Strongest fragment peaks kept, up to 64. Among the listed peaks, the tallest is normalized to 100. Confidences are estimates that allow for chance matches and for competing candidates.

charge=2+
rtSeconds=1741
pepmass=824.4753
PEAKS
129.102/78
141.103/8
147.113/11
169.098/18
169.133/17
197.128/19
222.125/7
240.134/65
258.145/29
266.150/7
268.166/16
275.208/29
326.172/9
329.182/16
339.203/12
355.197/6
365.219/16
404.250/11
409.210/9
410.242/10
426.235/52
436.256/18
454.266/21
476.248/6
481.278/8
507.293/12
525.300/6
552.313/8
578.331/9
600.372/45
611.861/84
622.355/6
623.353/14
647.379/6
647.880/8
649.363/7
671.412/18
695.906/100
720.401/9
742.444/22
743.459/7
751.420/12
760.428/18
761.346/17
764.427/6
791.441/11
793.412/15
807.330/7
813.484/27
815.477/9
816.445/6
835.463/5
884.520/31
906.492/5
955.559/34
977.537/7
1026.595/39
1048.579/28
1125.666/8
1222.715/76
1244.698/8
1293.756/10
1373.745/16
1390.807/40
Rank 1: KEPAPVAAAAAAPVEKK
Conf.: 0.99
PTMs: none
Elemental formula: C74H126N20O22
Calculated monoisotopic mass: 1646.9356 Da
Intensity explained: 88%
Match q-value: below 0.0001
Taxon: Ectocarpus siliculosus
Measured neutral mass: 1646.936 Da
Peak assignments: y1-H2O at 129.102, internal PA-CO at 141.103, y1 at 147.113, internal PA at 169.098, internal PV-CO at 169.133, internal PV at 197.128, b2-H2O at 240.134, b2 at 258.145, internal PAP at 266.150, internal APV at 268.166, y2 at 275.208, internal PVE at 326.172, internal APVA at 339.203, b3 at 355.197, internal PAPV at 365.219, y3 at 404.250, b4-NH3 at 409.210, internal PVAAA at 410.242, b4 at 426.235, internal PAPVA at 436.256, internal PVEK at 454.266, internal PVAAAA at 481.278, internal PAPVAA at 507.293, y5 at 600.372, y13++ at 611.861, b6 at 622.355, y14++ at 647.379, y14++ iso1 at 647.880, y6 at 671.412, y15++ at 695.906, y7 at 742.444, b16++ at 751.420, y16++ at 760.428, b8 at 764.427, y8 at 813.484, precursor-H2O++ at 815.477, b9 at 835.463, y9 at 884.520, y10 at 955.559, b11 at 977.537, y11 at 1026.595, b12 at 1048.579, y12 at 1125.666, y13 at 1222.715, b14 at 1244.698, y14 at 1293.756, b15 at 1373.745, y15 at 1390.807

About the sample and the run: This one is from Ectocarpus siliculosus. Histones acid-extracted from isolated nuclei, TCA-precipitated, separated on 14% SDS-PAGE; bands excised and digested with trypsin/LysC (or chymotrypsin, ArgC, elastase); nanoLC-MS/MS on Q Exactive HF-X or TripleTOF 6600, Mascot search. Conditions of this sample: strain: Ec32; material: histones from isolated nuclei; extract: acid-extracted histones, SDS-PAGE gel band, protease digest. Protease for the digest: trypsin. Measured on Q Exactive HF-X (HCD).